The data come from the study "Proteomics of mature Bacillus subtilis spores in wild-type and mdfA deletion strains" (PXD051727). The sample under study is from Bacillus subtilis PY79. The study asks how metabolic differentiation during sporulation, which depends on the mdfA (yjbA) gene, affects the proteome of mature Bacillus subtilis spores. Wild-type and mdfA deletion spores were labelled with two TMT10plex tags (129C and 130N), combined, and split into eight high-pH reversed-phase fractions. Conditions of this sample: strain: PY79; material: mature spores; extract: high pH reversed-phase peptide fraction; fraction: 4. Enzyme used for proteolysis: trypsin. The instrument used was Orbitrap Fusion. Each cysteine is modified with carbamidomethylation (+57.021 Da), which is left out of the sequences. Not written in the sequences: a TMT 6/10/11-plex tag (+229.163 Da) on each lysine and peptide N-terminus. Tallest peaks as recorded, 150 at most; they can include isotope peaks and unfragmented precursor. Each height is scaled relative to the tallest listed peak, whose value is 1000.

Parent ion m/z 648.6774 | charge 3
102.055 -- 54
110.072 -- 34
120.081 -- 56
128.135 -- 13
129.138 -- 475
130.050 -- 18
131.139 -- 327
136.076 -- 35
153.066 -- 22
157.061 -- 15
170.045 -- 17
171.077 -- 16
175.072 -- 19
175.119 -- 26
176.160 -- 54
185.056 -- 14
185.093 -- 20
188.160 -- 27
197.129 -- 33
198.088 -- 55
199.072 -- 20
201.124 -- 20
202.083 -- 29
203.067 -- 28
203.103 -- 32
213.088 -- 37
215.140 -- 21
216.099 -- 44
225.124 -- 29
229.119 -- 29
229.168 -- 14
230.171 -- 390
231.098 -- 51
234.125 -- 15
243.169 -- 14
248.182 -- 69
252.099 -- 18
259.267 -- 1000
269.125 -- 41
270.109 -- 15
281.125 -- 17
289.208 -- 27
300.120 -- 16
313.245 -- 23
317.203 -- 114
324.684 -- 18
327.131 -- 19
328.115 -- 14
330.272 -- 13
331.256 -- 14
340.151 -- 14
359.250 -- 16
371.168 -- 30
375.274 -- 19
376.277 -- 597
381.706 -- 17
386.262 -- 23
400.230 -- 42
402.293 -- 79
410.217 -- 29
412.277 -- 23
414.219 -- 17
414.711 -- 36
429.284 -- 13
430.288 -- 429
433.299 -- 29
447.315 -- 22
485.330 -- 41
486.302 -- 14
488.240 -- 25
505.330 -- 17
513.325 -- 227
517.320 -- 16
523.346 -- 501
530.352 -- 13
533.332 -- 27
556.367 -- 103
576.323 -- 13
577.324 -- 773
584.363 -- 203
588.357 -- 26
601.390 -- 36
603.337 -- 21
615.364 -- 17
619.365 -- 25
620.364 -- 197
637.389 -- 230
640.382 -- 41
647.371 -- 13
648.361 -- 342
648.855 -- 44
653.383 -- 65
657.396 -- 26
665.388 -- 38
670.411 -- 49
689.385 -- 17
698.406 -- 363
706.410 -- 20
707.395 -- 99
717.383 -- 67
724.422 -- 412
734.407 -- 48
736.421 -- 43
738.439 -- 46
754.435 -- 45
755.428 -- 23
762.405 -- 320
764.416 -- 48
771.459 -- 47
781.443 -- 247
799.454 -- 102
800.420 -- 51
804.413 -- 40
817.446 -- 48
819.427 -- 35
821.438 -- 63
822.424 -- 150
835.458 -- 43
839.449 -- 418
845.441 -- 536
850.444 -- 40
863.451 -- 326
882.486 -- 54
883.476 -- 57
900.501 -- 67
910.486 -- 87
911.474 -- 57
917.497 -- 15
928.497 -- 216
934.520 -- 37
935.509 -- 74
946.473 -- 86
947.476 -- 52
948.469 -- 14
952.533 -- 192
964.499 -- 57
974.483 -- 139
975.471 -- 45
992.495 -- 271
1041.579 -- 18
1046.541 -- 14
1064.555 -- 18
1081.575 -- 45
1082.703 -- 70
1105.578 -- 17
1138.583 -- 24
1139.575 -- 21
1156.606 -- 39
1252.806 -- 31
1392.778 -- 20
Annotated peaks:
102.055 Imm-E
120.081 Imm-F
128.135 reporter
129.138 reporter
131.139 reporter
175.072 int. DS-CO
185.056 int. DS-H2O
198.088 int. NT-H2O
201.124 int. LD-CO
202.083 int. SN
203.067 int. DS
203.103 int. TE-CO
213.088 int. TE-H2O
216.099 int. NT
229.119 int. LD
230.171 tag ion
231.098 int. TE
289.208 a1
317.203 b1
359.250 y1-NH3
376.277 y1
402.293 a2
412.277 b2-H2O
430.288 b2
513.325 b3-CH4SO
523.346 y2
577.324 b3
584.363 b4-CH4SO
620.364 y3-NH3
637.389 y3
698.406 b5-CH4SO
706.410 y4-H2O
707.395 y4-NH3
724.422 y4
734.407 a5
762.405 b5
799.454 b6-CH4SO
821.438 y5-H2O
822.424 y5-NH3
835.458 a6
839.449 y5
845.441 b6-H2O
863.451 b6
928.497 b7-CH4SO
934.520 y6-H2O
935.509 y6-NH3
952.533 y6
964.499 a7
974.483 b7-H2O
975.471 b7-NH3
992.495 b7
1041.579 b8-CH4SO
1064.555 y7-NH3
1081.575 y7
1105.578 b8
1156.606 b9-CH4SO
First choice: SLM(ox)ANTELDSNFK
ID confidence: 0.99
PTMs: oxidation on M3
Elemental formula: C78[13C]8H140N18[15N]2O28S
Calculated mass: 1943.0076 Da
Precursor mass error: +1.4 ppm
Intensity explained: 67%
Organism: Bacillus subtilis
Observed mass: 1943.010 Da
Residues whose order the peaks leave open: A4-N5